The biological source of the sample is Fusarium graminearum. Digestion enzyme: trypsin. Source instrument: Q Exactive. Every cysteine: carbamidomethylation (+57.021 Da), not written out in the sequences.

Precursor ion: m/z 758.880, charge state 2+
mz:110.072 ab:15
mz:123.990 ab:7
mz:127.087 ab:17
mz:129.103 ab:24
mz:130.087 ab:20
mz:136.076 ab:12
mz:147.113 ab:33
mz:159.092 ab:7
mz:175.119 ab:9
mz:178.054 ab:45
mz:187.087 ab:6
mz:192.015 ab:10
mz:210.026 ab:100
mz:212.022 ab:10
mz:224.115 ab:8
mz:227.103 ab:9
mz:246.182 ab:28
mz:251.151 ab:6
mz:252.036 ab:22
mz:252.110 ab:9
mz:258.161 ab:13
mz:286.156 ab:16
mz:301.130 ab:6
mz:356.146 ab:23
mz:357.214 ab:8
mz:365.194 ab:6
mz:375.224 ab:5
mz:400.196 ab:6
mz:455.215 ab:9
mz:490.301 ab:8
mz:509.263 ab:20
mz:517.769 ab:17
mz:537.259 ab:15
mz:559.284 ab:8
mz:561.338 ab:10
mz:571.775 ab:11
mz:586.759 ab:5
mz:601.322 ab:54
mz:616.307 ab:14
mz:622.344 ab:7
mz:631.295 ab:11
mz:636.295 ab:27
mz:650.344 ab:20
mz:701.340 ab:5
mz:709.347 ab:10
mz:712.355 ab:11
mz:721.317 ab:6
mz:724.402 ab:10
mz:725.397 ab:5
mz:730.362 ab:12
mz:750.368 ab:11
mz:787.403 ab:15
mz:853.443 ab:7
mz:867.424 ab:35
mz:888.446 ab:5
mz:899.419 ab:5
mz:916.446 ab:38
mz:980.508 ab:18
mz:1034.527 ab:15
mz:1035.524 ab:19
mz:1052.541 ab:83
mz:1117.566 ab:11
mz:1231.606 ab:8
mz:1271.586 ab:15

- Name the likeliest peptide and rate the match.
  1. VWNHLHEPEEVK - confident

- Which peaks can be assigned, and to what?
  601.322 → y5
916.446 → b7
867.424 → y7
147.113 → y1
246.182 → y2
636.295 → b10^2+
129.103 → y1-H2O
356.146 → internal EPE
650.344 → b5
130.087 → y1-NH3
509.263 → a4
980.508 → y8
286.156 → b2
537.259 → b4
1271.586 → b10
110.072 → imm(H)
787.403 → b6
616.307 → y10^2+
258.161 → a2
730.362 → y6
750.368 → precursor-NH3^2+
571.775 → b9^2+
712.355 → y6-H2O
1117.566 → y9
709.347 → y11^2+
252.110 → internal NH
455.215 → internal PEEV
227.103 → internal EP
559.284 → y9^2+
357.214 → y3-H2O
224.115 → internal NH-CO
1231.606 → y10
159.092 → imm(W)
622.344 → a5
365.194 → internal NHL
251.151 → internal HL
400.196 → b3
301.130 → internal WN
375.224 → y3
888.446 → a7
899.419 → b7-NH3

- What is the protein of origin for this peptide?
  NADP-dependent oxidoreductase domain-containing protein (FUG_LOCUS562588, A0A2H3GPW0, Gibberella zeae), residues 86 to 97; number of other genes with the same peptide: 1.